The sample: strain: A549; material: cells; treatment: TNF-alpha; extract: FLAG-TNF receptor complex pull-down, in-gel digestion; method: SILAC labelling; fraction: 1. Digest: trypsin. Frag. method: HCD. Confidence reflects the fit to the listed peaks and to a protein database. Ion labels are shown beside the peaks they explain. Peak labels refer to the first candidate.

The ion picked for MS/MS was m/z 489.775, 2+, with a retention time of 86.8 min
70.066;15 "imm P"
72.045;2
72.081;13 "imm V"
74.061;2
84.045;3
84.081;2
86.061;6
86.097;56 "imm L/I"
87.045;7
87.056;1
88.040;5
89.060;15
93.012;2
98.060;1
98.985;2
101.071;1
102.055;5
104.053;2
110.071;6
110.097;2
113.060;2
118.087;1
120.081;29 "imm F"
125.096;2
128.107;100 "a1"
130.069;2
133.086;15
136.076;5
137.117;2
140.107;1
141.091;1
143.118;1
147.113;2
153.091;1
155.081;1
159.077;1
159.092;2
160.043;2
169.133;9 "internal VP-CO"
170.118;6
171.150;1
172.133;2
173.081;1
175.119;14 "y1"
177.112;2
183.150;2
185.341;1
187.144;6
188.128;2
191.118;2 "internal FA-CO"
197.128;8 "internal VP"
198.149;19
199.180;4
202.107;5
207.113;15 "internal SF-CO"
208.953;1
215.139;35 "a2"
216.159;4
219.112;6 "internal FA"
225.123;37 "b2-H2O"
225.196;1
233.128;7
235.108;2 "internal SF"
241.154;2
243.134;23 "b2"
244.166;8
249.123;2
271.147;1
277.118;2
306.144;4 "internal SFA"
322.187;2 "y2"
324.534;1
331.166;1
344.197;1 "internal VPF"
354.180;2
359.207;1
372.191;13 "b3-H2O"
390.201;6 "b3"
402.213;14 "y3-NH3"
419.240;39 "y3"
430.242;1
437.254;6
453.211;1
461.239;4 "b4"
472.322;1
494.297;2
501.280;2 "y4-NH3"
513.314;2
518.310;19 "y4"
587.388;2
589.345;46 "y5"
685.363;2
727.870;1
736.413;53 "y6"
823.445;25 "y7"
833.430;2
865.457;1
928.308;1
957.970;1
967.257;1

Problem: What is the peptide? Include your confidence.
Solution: [Acetyl]-LSFAVPFR
Chance of being right: 0.99

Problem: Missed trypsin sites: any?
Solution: Zero.

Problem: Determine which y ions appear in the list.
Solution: y1, y2, y3, y4, y5, y6 and y7.

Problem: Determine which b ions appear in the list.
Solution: b2, b3 and b4.

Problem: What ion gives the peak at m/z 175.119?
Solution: What appears at m/z 175.119 is y1, namely the last residue (R), charge 1+.